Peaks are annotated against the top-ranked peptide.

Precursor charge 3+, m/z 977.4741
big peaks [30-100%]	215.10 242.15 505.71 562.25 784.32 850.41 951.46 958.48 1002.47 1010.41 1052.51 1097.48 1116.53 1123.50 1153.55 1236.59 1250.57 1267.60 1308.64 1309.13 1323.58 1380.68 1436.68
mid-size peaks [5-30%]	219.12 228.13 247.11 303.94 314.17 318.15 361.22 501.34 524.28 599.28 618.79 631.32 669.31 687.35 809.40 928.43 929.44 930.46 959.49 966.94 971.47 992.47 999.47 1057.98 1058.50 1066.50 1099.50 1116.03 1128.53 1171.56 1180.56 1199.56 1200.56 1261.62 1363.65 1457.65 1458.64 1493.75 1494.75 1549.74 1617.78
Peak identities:
361.22	y3+
524.28	y4+
687.35	y5+
850.41	y6+
951.46	y7+
1052.51	y8+
1153.55	y9+
1267.60	y10+
1380.68	y11+
1493.75	y12+
1308.64	y22++
215.10	b2+
314.17	b3+
1097.48	b10+
1323.58	b12+
1436.68	b13+
1549.74	b14+
1250.57	y10-NH3+
1363.65	y11-NH3+
930.46	b17-H2O++
971.47	p-NH3+++
228.13	LN internal
1494.75	y12+ isotope
Call: DVVPADNRDDPEIILNTTTYYYSVR isolated at M+1
Probability: 0.55
Runners-up: other (0.45)
Measured neutral mass: 2929.400 Da (M+1 peak)

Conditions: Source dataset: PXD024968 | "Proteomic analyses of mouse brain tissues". The sample was obtained from Mus musculus. Proteins were proteolysed with trypsin. Instrument: Q Exactive HF, HCD.